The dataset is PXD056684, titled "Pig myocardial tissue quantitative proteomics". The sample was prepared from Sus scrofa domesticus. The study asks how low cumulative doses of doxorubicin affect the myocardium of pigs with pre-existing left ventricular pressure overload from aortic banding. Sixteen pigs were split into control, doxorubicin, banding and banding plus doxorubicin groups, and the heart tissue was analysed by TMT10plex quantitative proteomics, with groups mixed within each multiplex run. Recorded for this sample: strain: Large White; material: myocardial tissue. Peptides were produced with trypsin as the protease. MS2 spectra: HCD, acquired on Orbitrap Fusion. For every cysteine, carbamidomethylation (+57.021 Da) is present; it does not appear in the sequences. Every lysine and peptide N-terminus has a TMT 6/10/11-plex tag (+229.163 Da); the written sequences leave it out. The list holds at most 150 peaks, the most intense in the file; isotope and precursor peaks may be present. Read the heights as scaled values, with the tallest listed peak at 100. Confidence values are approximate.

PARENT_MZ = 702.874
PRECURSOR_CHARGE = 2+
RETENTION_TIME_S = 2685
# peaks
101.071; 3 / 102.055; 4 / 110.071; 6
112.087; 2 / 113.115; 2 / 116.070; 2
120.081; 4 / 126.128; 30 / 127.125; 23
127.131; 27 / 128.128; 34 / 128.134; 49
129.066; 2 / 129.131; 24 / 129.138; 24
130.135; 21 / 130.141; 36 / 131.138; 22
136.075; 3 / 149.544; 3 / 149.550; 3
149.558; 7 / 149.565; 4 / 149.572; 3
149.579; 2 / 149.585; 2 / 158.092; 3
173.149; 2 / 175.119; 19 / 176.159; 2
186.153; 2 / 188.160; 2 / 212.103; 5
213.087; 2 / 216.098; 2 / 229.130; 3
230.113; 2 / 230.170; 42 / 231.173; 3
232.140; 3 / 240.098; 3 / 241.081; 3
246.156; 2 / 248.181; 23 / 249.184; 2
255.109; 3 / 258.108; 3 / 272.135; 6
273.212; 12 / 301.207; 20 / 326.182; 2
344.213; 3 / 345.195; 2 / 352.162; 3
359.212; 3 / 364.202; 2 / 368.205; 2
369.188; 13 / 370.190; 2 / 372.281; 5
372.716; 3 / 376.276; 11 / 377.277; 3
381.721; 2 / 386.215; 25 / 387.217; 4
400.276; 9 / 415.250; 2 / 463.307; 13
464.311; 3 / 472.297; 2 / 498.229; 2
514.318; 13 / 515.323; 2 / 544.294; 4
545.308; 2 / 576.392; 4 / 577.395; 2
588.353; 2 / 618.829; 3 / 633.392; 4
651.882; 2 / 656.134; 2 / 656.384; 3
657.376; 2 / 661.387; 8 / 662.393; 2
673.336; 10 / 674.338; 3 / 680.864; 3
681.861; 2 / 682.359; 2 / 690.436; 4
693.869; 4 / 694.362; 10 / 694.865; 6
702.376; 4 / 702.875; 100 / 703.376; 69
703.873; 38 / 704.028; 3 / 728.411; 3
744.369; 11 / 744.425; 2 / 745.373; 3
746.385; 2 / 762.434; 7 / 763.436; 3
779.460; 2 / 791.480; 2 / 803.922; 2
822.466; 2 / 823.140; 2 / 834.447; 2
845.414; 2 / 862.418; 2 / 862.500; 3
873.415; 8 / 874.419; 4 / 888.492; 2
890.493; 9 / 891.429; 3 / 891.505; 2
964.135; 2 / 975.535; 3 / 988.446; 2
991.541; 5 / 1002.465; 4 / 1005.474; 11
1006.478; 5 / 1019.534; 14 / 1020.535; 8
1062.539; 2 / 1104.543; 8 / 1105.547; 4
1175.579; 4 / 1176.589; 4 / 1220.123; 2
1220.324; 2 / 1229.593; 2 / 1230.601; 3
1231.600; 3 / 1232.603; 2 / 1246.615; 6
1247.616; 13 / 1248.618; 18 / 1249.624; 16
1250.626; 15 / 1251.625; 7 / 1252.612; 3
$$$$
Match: AVNFTQEPNR
Probability: 0.99
Theoretical neutral mass: 1403.7360 Da | Explained intensity: 72% | Neutral mass: 1403.733 Da | Order taken from the database: P8-N9
Fragment assignments:
mz,ion
702.875,parent++
703.376,parent++ isotope
128.134,tag reporter
230.170,tag ion
703.873,parent++ 2nd isotope
130.141,tag reporter
128.128,tag reporter
126.128,tag reporter
127.131,tag reporter
386.215,y3+
129.131,tag reporter
129.138,tag reporter
127.125,tag reporter
131.138,tag reporter
130.135,tag reporter
301.207,b1+
175.119,y1+
1019.534,b7+
369.188,y3-NH3+
514.318,b3+
273.212,a1+
744.369,y6+
1005.474,y8+
694.362,parent-NH3++
400.276,b2+
890.493,b6+
873.415,y7-H2O+
661.387,b4+
1020.535,b7+ isotope
1104.543,y9+
762.434,b5+
694.865,parent-NH3++ isotope
272.135,y2-NH3+
1006.478,y8+ isotope
372.281,a2+
991.541,a7+
212.103,int(PN)
693.869,parent-H2O++
874.419,y7-H2O+ isotope
102.055,immonium E
120.081,immonium F
633.392,a4+
1105.547,y9+ isotope
387.217,y3+ isotope
158.092,y1-NH3+
891.429,y7+
763.436,b5+ isotope
258.108,int(QE)
862.500,a6+
240.098,int(QE-H2O)
231.173,tag ion isotope
745.373,y6+ isotope
101.071,immonium Q
662.393,b4+ isotope
988.446,y8-NH3+
515.323,b3+ isotope
230.113,int(TQ)
370.190,y3-NH3+ isotope
112.087,immonium R-NH3
498.229,y4-NH3+
368.205,y3-H2O+
744.425,b5-H2O+